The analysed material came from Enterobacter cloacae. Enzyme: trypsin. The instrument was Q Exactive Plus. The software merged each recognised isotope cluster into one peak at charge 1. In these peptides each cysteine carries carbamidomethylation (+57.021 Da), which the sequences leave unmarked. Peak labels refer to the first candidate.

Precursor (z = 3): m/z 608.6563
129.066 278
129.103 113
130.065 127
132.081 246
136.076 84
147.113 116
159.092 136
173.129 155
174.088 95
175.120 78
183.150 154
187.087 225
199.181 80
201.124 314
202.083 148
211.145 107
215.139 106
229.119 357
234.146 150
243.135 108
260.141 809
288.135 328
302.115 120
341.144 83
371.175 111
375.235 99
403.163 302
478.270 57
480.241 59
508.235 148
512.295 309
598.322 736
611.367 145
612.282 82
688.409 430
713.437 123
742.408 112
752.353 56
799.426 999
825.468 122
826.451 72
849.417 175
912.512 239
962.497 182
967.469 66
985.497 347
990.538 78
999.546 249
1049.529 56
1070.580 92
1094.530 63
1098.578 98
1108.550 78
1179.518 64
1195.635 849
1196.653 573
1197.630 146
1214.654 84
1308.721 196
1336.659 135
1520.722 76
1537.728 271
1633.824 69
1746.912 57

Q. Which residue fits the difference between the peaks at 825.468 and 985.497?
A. The gap equals 160.029 and corresponds to cysteine (C) with carbamidomethylation, which has a residue mass of 160.031.

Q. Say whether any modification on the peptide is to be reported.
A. No.

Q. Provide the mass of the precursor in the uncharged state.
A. 1822.947 Da, which is the difference m/z − 1.00728 multiplied by 3.

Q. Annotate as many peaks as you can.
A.
m/z 147.113: y1
m/z 234.146: y2
m/z 478.270: y4
m/z 688.409: y6
m/z 825.468: y7
m/z 985.497: y8
m/z 1098.578: y9
m/z 1195.635: y10
m/z 598.322: y10²⁺
m/z 1308.721: y11
m/z 288.135: b2
m/z 403.163: b3
m/z 129.103: y1-H2O
m/z 260.141: a2
m/z 371.175: PLC internal
m/z 508.235: PLCH internal
m/z 159.092: immonium W
m/z 1196.653: y10 M+1

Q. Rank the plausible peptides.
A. TWDLIPLCHPLMLSK, firm

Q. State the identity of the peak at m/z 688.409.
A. At m/z 688.409 the ion is y6, which denotes the last 6 residues (PLMLSK), charge 1+.

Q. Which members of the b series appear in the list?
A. b2 and b3.

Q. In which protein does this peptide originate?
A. Cyclic pyranopterin monophosphate synthase (moaC, A0ABD0BR22), residues 69 to 83.

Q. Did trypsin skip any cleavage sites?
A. There are none.